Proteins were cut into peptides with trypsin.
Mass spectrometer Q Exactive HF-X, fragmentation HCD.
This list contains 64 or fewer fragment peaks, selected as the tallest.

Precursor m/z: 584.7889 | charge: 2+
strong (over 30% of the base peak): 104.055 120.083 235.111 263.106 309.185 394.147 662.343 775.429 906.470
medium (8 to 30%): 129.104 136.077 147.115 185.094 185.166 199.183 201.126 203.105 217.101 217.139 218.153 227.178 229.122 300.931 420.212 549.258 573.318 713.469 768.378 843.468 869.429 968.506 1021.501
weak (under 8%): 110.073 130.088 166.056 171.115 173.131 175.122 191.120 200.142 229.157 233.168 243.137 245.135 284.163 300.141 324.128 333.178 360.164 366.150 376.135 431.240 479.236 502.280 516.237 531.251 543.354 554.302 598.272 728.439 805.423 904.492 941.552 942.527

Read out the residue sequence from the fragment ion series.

The precursor ion at m/z 584.7889 carries charge 2+, so its neutral mass is 1167.563 Da.

y series, read from the C-terminus, beginning at water plus a proton (19.018):
y1 147.115: +128.097 = K
y2 218.153: +71.038 = A
y3 333.178: +115.025 = D
y4 420.212: +87.034 = S
y5 549.258: +129.046 = E
y6 662.343: +113.085 = L/I
y7 775.429: +113.086 = L/I
y8 906.470: +131.041 = M
y9 1021.501: +115.031 = D
How far from the last y ion to MH+? 147.07 = F

b fragments, read from the N-terminus, starting with one proton (1.007):
b2 263.106: +262.099 = maybe D + F, or M + M; order not shown
b3 394.147: +131.041 = M

Calculated mass 1167.548 Da; matched peptide FDMIIESDAK. Telling L from I takes more than these masses.

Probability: 99%
Explained peaks: 120.08 [imm. F]; 662.34 [y6]; 263.11 [b2]; 104.06 [imm. M]; 775.43 [y7]; 906.47 [y8]; 394.15 [b3]; 235.11 [a2]; 549.26 [y5]; 420.21 [y4]; 218.15 [y2]; 217.14 [int MI-CO]; 201.13 [y2-NH3]; 1021.50 [y9]; 129.10 [y1-H2O]; 199.18 [int II-CO]; 147.12 [y1]; 227.18 [int II]; 130.09 [y1-NH3]; 245.14 [int MI]; 243.14 [int IE]; 360.16 [int DMI]; 531.25 [y5-H2O]; 333.18 [y3]; 200.14 [y2-H2O]; 376.14 [b3-H2O]; 366.15 [a3]